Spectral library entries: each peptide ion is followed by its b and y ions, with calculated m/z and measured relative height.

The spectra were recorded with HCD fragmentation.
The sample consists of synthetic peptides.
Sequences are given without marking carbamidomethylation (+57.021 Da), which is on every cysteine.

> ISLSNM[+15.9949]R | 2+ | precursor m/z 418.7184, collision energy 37
175.12/100 y1
201.12/74 b2
262.12/3 y4(2+)
318.66/3 y5(2+)
322.15/9 y2
436.20/19 y3
523.23/78 y4
636.31/30 y5
723.35/52 y6

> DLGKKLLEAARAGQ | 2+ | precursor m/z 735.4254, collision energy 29
147.08/100 y1
204.10/4 y2
229.12/26 b2
275.14/16 y3
286.14/6 b3
414.23/8 b4
431.24/11 y4
502.27/11 y5
528.81/13 y10(2+)
542.33/20 b5
573.31/28 y6
592.86/14 y11(2+)
598.36/13 b11(2+)
621.37/34 y12(2+)
655.41/32 b6
677.91/60 y13(2+)
702.35/50 y7
768.50/15 b7
815.44/68 y8
897.54/11 b8
928.52/94 y9
1056.62/50 y10

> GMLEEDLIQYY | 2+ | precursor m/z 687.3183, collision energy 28
182.08/100 y1
189.07/17 b2
302.15/19 b3
345.14/98 y2
431.20/8 b4
473.20/19 y3
560.24/6 b5
586.29/6 y4
675.27/13 b6
788.35/45 b7
901.43/28 b8
1029.49/29 b9
1192.56/7 b10

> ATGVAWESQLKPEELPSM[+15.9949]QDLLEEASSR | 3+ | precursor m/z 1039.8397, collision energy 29
173.09/10 b2
175.12/5 y1
230.11/8 b3
262.15/5 y2
329.18/35 b4
349.18/11 y3
396.20/1 y7(2+)
400.22/20 b5
420.22/19 y4
549.26/21 y5
574.28/1 y10(2+)
586.30/14 b6
586.31/14 b11(2+)
647.80/6 y11(2+)
678.31/34 y6
691.32/2 y12(2+)
715.34/18 b7
739.84/100 y13(2+)
763.88/2 b14(2+)
791.39/28 y7
796.39/11 y14(2+)
802.37/5 b8
820.42/3 b15(2+)
904.47/24 y8
930.43/9 b9
973.95/14 y17(2+)
1019.50/22 y9
1038.00/14 y18(2+)
1043.52/18 b10
1094.54/7 y19(2+)
1147.56/17 y10
1158.57/3 y20(2+)
1202.09/14 y21(2+)
1266.61/15 y22(2+)
1268.66/1 b12
1294.59/5 y11
1359.65/20 y23(2+)
1381.63/10 y12
1395.17/17 y24(2+)
1397.71/3 b13
1473.21/3 y26(2+)
1478.68/42 y13
1526.75/5 b14
1591.76/3 y14
1639.83/15 b15
1946.90/9 y17

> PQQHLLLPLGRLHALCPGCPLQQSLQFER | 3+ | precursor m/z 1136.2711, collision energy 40
175.12/71 y1
226.12/100 b2
304.16/11 y2
354.18/83 b3
451.23/15 y3
491.24/46 b4
604.32/36 b5
717.40/37 b6
779.40/18 y6
907.46/17 y7
927.54/14 b8
1001.56/14 b18(2+)
1035.52/10 y8
1245.66/42 y10
1289.16/69 y22(2+)
1345.70/21 y23(2+)
1402.25/36 y24(2+)
1458.79/18 y25(2+)
1462.71/14 y12
1527.32/13 y26(2+)
1559.76/41 y13
1719.79/15 y14

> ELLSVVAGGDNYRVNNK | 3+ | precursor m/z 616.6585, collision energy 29
147.11/4 y1
243.13/28 b2
261.16/2 y2
356.22/5 b3
375.20/3 y3
443.25/2 b4
454.24/4 y7(2+)
474.27/2 y4
511.75/2 y8(2+)
540.27/6 y9(2+)
542.32/2 b5
568.78/44 y10(2+)
604.29/80 y11(2+)
630.37/2 y5
653.83/100 y12(2+)
703.36/32 y13(2+)
746.88/61 y14(2+)
793.43/2 y6
794.41/3 b15(2+)
803.42/38 y15(2+)
859.96/1 y16(2+)
907.47/4 y7
1022.50/4 y8
1079.52/4 y9
1136.54/14 y10
1207.58/11 y11
1306.65/3 y12

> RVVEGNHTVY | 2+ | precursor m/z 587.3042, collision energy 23
182.08/1 y1
256.18/1 b2
281.15/4 y2
355.25/1 b3
382.20/2 y3
396.71/10 b7(2+)
447.23/74 b8(2+)
484.29/3 b4
496.77/100 b9(2+)
509.25/1 y9(2+)
519.26/2 y4
541.31/1 b5
655.35/4 b6
690.32/1 y6
792.41/7 b7
819.36/1 y7
893.46/3 b8

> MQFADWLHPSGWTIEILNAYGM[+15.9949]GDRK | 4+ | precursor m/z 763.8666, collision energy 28
147.11/3 y1
159.09/3 y4(3+)
260.11/74 b2
303.21/8 y2
407.17/10 b3
421.69/3 y7(2+)
457.21/2 y8(2+)
475.26/2 y4
478.21/2 b4
514.23/5 y9(2+)
515.23/3 b8(2+)
570.78/5 y10(2+)
593.24/1 b5
627.32/3 y11(2+)
675.34/6 y18(3+)
679.32/7 y6
691.84/4 y12(2+)
721.02/6 y19(3+)
748.38/6 y13(2+)
758.72/6 y20(3+)
779.35/2 b13(2+)
798.91/2 y14(2+)
820.74/7 y21(3+)
842.38/8 y7
859.08/10 y22(3+)
882.76/24 y23(3+)
891.95/2 y15(2+)
892.40/4 b7
900.41/6 b15(2+)
913.42/5 y8
920.46/2 y16(2+)
931.79/100 y24(3+)
956.96/2 b16(2+)
969.45/20 b25(3+)
974.47/8 y25(3+)
1012.50/36 y18(2+)
1013.50/20 b17(2+)
1027.46/9 y9
1029.46/3 b8
1081.03/10 y19(2+)
1106.04/2 b19(2+)
1137.57/2 y20(2+)
1140.55/4 y10

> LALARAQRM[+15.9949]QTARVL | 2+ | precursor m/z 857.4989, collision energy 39
185.13/100 b2
298.21/59 b3
387.27/19 y3
458.31/43 y4
525.35/49 b5
687.41/57 y6
724.45/37 b7
742.42/24 b13(2+)
800.96/30 y14(2+)
880.55/24 b8

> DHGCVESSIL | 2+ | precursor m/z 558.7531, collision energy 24
132.10/47 y1
245.19/34 y2
349.63/30 b6(2+)
393.15/7 b7(2+)
419.25/4 y4
436.66/14 b8(2+)
470.15/4 b4
493.21/6 b9(2+)
569.21/11 b5
698.26/21 b6
785.29/13 b7
872.32/100 b8
985.40/41 b9